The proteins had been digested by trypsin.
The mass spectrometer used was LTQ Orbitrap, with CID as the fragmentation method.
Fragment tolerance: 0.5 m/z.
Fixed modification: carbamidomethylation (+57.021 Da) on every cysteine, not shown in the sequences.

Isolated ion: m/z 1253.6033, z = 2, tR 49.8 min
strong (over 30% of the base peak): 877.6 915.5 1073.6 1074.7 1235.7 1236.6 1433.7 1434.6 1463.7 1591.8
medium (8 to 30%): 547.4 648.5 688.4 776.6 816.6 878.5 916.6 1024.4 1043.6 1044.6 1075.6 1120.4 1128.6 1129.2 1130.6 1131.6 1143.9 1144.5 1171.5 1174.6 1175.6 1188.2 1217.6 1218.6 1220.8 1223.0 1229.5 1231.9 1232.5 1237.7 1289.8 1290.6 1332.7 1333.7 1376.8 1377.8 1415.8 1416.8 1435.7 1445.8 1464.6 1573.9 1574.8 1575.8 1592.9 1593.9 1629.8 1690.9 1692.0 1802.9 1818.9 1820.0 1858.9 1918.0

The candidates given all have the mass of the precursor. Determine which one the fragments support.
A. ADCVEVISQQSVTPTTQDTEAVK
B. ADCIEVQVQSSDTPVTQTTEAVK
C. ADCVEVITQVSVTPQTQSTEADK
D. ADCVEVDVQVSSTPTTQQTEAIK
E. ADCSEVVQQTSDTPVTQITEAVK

B = ADCIEVQVQSSDTPVTQTTEAVK.

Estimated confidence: almost certain, 99%
Peaks accounted for: [(547.4, "y5"), (648.5, "y6"), (688.4, "b6"), (776.6, "y7"), (877.6, "y8"), (878.5, "y8 M+1"), (915.5, "b8"), (916.6, "b8 M+1"), (1043.6, "b9"), (1044.6, "b9 M+1"), (1073.6, "y10"), (1074.7, "y10 M+1"), (1130.6, "b10"), (1131.6, "b10 M+1"), (1174.6, "y11"), (1175.6, "y11 M+1"), (1217.6, "b11"), (1218.6, "b11 M+1"), (1289.8, "y12"), (1290.6, "y12 M+1"), (1332.7, "b12"), (1333.7, "b12 M+1"), (1376.8, "y13"), (1377.8, "y13 M+1"), (1433.7, "b13"), (1434.6, "b13 M+1"), (1445.8, "y14-H2O"), (1463.7, "y14"), (1464.6, "y14 M+1"), (1574.8, "y15-NH3"), (1575.8, "y15-NH3 M+1"), (1591.8, "y15"), (1592.9, "y15 M+1"), (1629.8, "b15"), (1690.9, "y16"), (1692.0, "y16 M+1"), (1818.9, "y17"), (1820.0, "y17 M+1"), (1858.9, "b17"), (1918.0, "y18")]